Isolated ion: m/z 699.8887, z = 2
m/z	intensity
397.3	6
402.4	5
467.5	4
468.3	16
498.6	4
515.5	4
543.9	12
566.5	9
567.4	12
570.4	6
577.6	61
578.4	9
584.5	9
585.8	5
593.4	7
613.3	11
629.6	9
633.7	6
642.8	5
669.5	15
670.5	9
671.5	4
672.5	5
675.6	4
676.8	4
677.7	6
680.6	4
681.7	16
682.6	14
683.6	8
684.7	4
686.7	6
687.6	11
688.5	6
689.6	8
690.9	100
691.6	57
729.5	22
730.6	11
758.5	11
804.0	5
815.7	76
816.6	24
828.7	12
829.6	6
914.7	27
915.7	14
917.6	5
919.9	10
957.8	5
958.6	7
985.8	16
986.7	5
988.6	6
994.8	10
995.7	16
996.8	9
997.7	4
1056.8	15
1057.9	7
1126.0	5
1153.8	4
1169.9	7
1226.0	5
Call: QTIAAVGENIQVR
Certainty: firm
Mods: none
Chemical formula: C59H103N19O20
Precursor mass error: +0.1 ppm
Explained intensity: 45%
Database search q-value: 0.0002
Precursor neutral mass: 1397.763 Da
Peaks accounted for:
397.3	6	b4-NH3
402.4	5	y3
467.5	4	b5-H2O
468.3	16	b5-NH3
498.6	4	?
515.5	4	y4
543.9	12	?
566.5	9	b6-H2O
567.4	12	?
570.4	6	?
577.6	61	?
578.4	9	?
584.5	9	b6
585.8	5	?
593.4	7	?
613.3	11	?
629.6	9	y5
633.7	6	?
642.8	5	?
669.5	15	?
670.5	9	?
671.5	4	?
672.5	5	?
675.6	4	?
676.8	4	?
677.7	6	?
680.6	4	?
681.7	16	?
682.6	14	?
683.6	8	?
684.7	4	?
686.7	6	?
687.6	11	?
688.5	6	?
689.6	8	?
690.9	100	precursor-H2O(2+)
691.6	57	?
729.5	22	?
730.6	11	?
758.5	11	y6
804.0	5	?
815.7	76	y7
816.6	24	y7 iso1
828.7	12	?
829.6	6	?
914.7	27	y8
915.7	14	y8 iso1
917.6	5	?
919.9	10	?
957.8	5	?
958.6	7	?
985.8	16	y9
986.7	5	y9 iso1
988.6	6	?
994.8	10	?
995.7	16	?
996.8	9	?
997.7	4	b10
1056.8	15	y10
1057.9	7	y10 iso1
1126.0	5	?
1153.8	4	?
1169.9	7	y11
1226.0	5	?

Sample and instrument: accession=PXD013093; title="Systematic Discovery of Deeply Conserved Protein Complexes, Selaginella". Derived from Selaginella moellendorffii. Sample details: run type: fraction series; material: green tissue; extract: native protein extract, size exclusion chromatography; fraction: SEC fraction 05. The peptides come from proteins digested with trypsin. Which instrument? Orbitrap Fusion Lumos. The fragment scans are low resolution (about ±0.5 m/z).